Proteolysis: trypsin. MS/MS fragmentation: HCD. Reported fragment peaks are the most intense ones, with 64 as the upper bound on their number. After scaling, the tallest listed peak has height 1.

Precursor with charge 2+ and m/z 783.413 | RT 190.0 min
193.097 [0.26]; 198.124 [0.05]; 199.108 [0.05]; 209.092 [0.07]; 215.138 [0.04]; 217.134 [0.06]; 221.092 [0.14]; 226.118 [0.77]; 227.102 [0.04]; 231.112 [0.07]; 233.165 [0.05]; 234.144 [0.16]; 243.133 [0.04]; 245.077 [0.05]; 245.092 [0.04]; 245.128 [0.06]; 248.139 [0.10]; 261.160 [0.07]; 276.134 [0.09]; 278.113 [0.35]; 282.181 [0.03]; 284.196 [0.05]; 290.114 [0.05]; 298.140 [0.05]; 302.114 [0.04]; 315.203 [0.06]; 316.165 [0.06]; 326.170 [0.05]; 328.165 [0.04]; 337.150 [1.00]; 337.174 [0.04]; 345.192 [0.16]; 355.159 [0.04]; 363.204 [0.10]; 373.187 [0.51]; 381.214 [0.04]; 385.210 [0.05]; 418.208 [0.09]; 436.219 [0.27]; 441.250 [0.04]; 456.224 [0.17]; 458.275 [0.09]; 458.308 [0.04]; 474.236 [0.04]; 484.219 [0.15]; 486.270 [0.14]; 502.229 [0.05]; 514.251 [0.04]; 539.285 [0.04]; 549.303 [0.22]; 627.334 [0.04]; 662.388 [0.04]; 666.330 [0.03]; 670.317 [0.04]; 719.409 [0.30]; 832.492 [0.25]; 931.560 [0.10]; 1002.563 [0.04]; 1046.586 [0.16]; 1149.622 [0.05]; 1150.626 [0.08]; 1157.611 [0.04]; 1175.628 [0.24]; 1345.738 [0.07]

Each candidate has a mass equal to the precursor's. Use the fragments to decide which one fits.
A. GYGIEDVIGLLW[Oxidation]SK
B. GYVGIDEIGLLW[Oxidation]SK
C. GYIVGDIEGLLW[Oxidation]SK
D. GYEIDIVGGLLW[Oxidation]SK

Option A: GYGIEDVIGLLW[Oxidation]SK. Count of matched b and y ions: 12 for A, 8 for B, 7 for C and 7 for D.

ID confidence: 90%
Fragment ions:
  193.10 a2
  215.14 int(IE-CO)
  221.09 b2
  234.14 y2
  243.13 int(IE)
  245.08 int(ED)
  278.11 b3
  284.20 int(IGL)
  290.11 int(W[Oxidation]S)
  316.17 int(LW[Oxidation])
  373.19 b4-H2O
  385.21 int(DVIG)
  418.21 y3-H2O
  436.22 y3
  486.27 int(GLLW[Oxidation])
  502.23 b5-H2O
  549.30 y4
  662.39 y5
  719.41 y6
  832.49 y7
  931.56 y8
  1046.59 y9
  1157.61 y10-H2O
  1175.63 y10
  1345.74 y12